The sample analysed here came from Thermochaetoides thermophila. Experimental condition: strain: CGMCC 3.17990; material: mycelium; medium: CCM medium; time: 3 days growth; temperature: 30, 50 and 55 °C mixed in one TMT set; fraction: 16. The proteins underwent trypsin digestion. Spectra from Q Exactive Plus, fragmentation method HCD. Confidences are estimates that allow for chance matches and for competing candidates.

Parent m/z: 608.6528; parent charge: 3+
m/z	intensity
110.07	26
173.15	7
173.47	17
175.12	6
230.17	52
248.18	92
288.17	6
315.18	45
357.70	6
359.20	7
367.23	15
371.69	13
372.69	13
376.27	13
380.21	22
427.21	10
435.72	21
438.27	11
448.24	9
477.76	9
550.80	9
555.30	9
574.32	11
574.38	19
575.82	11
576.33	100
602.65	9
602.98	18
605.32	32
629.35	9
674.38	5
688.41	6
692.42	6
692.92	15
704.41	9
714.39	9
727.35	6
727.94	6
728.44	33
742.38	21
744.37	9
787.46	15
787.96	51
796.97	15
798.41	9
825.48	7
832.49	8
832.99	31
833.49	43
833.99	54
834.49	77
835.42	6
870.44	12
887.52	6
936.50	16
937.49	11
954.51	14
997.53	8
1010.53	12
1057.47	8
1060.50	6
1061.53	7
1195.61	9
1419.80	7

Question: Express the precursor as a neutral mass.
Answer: By the relation M = (m/z − 1.00728) × 3, M is 1822.937 Da.

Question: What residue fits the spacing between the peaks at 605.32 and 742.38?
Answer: The distance between the peaks is 137.06, which fits the residue mass of histidine (H), 137.06.

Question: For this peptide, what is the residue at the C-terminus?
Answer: The residue is arginine (R).

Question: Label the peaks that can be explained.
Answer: 110.07: imm. H, 175.12: y1, 230.17: intact tag, 315.18: y6²⁺, 359.20: y3, 371.69: b5²⁺, 372.69: y7²⁺, 427.21: b6-NH3²⁺, 435.72: b6²⁺, 477.76: y9²⁺, 555.30: y5-NH3, 602.65: prec-H2O³⁺, 602.98: prec-NH3³⁺, 605.32: b4, 629.35: y6, 714.39: a5, 727.35: y7-NH3, 742.38: b5, 744.37: y7, 870.44: b6, 936.50: y9-H2O, 937.49: y9-NH3, 954.51: y9, 1195.61: b9

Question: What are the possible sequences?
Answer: (tmt)-GGFNHQPLN(deam)GGRPSR - 99%

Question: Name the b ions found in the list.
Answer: b4, b5, b6 and b9.

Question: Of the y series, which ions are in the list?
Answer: y1, y3, y6, y7 and y9.

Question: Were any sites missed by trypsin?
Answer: It has none.